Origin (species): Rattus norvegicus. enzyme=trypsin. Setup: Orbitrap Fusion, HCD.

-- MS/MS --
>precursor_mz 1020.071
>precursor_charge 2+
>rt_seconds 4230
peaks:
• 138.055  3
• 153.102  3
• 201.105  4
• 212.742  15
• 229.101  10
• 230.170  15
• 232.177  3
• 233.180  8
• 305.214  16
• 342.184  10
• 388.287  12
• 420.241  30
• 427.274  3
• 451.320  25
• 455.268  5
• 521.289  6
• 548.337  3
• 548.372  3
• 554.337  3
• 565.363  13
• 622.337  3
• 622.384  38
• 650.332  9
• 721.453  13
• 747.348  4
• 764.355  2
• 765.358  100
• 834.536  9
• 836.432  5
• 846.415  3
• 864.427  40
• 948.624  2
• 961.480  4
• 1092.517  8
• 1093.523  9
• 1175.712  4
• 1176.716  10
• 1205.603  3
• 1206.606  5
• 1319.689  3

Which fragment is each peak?
ion	m/z
y1 +K(+304.21)	451.320
y2 +N	565.363
y3 +G	622.384
y4 +V	721.453
y5 +L	834.536
y8 +PMI	1175.712
b1 +(+304.21)-D	420.241
b2 +T	521.289
b3 +E	650.332
b4 +D	765.358
b5 +V	864.427
b6 +P	961.480
b7 +M	1092.517
b8 +I	1205.603
y2-NH3	548.337
b4-H2O	747.348
b5-H2O	846.415
a3	622.337
a5	836.432
internal-PM-CO	201.105
internal-PM	229.101
internal-PMI	342.184
internal-PMIL	455.268
internal-PMILV	554.337
whole tag	305.214
b7 isotope	1093.523

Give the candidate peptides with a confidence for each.
1) (+304.21)-DTEDVPMILVGNK(+304.21) | 0.99

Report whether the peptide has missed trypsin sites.
No, none.

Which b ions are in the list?
b1, b2, b3, b4, b5, b6, b7 and b8.

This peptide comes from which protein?
Ras-related protein Rap-1A (Rap1a, P62836), residues 105 to 117.

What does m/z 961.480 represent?
The ion observed at m/z 961.480 is b6. It represents the first 6 residues (DTEDVP), charge 1+.